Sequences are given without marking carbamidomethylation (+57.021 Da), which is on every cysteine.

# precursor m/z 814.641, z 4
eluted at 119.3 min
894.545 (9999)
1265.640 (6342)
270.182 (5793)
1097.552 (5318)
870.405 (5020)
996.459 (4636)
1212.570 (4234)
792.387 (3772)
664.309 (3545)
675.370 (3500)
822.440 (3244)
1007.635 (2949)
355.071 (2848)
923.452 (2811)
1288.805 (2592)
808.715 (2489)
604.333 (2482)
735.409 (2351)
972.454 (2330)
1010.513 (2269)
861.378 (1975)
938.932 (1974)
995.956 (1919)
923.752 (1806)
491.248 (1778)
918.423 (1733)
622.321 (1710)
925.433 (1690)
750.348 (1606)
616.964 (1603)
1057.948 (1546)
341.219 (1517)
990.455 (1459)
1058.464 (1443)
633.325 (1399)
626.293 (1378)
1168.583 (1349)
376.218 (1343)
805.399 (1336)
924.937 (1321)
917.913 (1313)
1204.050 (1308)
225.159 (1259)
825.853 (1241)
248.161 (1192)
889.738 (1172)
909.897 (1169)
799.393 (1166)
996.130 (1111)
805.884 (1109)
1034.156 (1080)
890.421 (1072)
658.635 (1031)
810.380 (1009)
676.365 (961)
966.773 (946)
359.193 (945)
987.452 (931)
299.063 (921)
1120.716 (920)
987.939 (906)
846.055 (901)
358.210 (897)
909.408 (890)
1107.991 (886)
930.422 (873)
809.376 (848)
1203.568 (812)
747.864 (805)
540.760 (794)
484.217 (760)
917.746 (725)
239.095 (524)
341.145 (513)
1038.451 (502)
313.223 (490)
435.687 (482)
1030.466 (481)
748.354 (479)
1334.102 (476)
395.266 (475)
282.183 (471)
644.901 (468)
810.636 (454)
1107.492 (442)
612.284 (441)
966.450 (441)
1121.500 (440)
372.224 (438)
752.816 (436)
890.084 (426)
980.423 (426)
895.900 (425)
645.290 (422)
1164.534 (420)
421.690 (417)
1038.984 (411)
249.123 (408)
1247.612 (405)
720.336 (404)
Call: unassigned
Measured neutral mass: 3254.535 Da

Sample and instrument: Proteins were proteolysed with trypsin. MS/MS acquired on Q Exactive.